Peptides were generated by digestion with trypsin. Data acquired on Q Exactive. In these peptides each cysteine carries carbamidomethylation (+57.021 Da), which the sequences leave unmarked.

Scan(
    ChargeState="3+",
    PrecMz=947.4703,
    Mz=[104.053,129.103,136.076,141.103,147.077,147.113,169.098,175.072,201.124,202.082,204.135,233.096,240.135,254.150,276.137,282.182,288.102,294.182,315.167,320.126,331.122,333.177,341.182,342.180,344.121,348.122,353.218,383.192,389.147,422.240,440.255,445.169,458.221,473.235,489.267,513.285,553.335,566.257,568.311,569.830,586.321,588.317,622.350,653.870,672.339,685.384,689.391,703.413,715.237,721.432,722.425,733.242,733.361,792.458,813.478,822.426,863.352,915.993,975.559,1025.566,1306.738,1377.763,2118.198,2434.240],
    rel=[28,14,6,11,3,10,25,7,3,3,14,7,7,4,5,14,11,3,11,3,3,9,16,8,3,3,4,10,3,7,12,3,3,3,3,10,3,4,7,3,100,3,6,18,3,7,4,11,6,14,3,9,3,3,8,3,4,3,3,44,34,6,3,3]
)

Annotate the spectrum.
147.113 y1
204.135 y2
333.177 y3
489.267 y5
586.321 y6
685.384 y7
813.478 y8
1025.566 y10
513.285 y10^2+
569.830 y11^2+
1306.738 y13
653.870 y13^2+
1377.763 y14
689.391 y14^2+
2434.240 y24
175.072 b2
863.352 b8
129.103 y1-H2O
315.167 y3-H2O
568.311 y6-H2O
288.102 b3-H2O
389.147 b4-H2O
733.242 b7-NH3
147.077 a2
141.103 internal AP-CO
169.098 internal AP
201.124 internal SL
202.082 internal NS
233.096 internal MT
240.135 internal APA
254.150 internal VPG
282.182 internal LAP
320.126 internal SMT
341.182 internal PDK
342.180 internal NNL
344.121 internal DNN
348.122 internal MTD
353.218 internal LAPA
383.192 internal PGVE
445.169 internal TDNN
104.053 imm. M

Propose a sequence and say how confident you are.
* SSMTDNNLQANSSLAPALPDKVPGVEGK, probability 99%

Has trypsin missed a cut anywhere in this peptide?
It contains 1, located after K21.